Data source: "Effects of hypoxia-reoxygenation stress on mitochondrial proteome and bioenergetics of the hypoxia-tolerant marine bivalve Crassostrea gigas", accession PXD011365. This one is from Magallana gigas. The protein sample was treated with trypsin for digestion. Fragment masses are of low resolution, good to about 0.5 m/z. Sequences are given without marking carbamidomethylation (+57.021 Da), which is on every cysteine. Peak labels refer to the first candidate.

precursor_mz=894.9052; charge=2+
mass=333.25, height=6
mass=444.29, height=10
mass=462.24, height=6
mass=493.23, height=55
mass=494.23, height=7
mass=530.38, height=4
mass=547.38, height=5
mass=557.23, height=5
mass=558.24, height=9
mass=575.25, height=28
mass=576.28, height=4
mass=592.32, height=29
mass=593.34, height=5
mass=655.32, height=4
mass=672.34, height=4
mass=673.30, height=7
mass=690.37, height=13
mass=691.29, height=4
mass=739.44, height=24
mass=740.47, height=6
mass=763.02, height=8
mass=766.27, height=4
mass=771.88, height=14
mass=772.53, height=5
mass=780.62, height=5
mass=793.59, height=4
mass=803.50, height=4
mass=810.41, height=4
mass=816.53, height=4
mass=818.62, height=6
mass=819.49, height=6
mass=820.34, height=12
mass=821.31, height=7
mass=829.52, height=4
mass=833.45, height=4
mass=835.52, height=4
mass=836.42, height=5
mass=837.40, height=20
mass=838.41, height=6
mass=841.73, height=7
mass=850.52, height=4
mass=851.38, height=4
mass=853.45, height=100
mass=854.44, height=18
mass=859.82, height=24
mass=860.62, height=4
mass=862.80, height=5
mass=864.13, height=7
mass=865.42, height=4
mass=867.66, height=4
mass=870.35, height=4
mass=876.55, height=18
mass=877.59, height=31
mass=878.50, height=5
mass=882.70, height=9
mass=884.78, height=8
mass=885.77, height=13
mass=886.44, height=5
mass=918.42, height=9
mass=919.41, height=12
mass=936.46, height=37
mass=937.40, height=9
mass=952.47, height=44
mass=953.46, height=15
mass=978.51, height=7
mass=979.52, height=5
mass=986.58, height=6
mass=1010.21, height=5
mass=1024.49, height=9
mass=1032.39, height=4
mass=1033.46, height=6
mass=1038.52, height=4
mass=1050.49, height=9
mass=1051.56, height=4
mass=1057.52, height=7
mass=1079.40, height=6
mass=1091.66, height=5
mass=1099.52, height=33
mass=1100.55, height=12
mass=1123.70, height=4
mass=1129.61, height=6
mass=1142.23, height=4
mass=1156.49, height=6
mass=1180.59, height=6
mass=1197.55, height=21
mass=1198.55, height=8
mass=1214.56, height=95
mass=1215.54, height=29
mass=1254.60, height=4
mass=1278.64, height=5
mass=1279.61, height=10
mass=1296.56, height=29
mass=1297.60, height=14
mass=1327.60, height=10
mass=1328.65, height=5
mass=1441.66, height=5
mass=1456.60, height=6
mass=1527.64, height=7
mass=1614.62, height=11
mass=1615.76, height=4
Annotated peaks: 853.45 -> y7; 1214.56 -> y10; 493.23 -> y4; 952.47 -> y8; 936.46 -> b8; 1099.52 -> y9; 1215.54 -> y10+i; 1296.56 -> b11; 592.32 -> y5; 575.25 -> b5; 739.44 -> y6; 1197.55 -> b10; 837.40 -> b7; 854.44 -> y7+i; 953.46 -> y8+i; 771.88 -> y13^2; 1297.60 -> b11+i; 885.77 -> precursor-H2O^2; 690.37 -> b6; 820.34 -> b7-NH3; 1100.55 -> y9+i; 919.41 -> b8-NH3; 1614.62 -> b14; 1279.61 -> b11-NH3; 444.29 -> b4-H2O; 1327.60 -> y11; 1050.49 -> b9; 558.24 -> b5-NH3; 918.42 -> b8-H2O; 937.40 -> b8+i; 763.02 -> y13-H2O^2; 1198.55 -> b10+i; 821.31 -> b7-NH3+i; 673.30 -> b6-NH3; 494.23 -> y4+i; 1527.64 -> b13; 462.24 -> b4; 333.25 -> y3; 740.47 -> y6+i; 838.41 -> b7+i; 1033.46 -> b9-NH3; 1180.59 -> b10-NH3; 1456.60 -> b12; 557.23 -> b5-H2O; 836.42 -> y7-NH3; 1278.64 -> b11-H2O; 1441.66 -> y12; 1328.65 -> y11+i; 547.38 -> a5; 593.34 -> y5+i; 672.34 -> b6-H2O; 1615.76 -> b14+i; 1051.56 -> b9+i; 1032.39 -> b9-H2O; 576.28 -> b5+i; 691.29 -> b6+i
ID: DMTNIDFVNFVCASR [secure]
Modifications: only the fixed ones
Chemical formula: C76H117N21O25S2
Intensity explained: 76%
Bonds covered: 13 of 14
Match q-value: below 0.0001
Source protein: Phosphoinositide phospholipase C (CGI_10010711, K1PR23)
Protein's organism: Magallana gigas